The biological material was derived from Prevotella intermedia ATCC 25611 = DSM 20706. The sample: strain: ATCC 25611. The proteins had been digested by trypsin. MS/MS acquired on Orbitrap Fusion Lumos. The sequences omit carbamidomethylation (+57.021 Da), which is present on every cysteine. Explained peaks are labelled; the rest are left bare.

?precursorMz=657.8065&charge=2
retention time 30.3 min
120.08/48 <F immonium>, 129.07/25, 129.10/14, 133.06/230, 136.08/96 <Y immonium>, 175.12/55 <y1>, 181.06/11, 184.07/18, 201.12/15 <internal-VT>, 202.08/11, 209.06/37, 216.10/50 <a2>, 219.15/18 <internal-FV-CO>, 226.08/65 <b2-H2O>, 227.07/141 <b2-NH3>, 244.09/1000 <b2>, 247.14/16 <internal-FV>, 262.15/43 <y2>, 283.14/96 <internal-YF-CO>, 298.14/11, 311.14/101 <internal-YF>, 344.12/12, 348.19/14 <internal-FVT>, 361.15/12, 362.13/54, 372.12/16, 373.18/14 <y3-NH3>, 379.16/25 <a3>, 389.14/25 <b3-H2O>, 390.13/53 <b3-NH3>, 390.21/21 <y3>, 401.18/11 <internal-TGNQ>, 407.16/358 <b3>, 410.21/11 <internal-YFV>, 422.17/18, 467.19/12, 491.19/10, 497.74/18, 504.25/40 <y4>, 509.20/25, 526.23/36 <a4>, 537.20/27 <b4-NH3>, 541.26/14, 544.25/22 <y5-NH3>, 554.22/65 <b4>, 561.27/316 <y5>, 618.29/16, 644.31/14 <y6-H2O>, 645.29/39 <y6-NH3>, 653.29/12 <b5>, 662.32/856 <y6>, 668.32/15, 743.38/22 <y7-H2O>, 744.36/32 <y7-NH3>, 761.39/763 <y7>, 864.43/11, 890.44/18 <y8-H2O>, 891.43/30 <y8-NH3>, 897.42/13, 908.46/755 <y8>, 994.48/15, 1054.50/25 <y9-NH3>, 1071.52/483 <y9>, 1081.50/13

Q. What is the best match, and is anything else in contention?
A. DQYFVTGNQSR, very high
Likely co-fragmented peptide: FSSPTQFM(ox)AQR (2+), giving 668.32: y5 | 897.42: y7 | 994.48: y8 | 1081.50: y9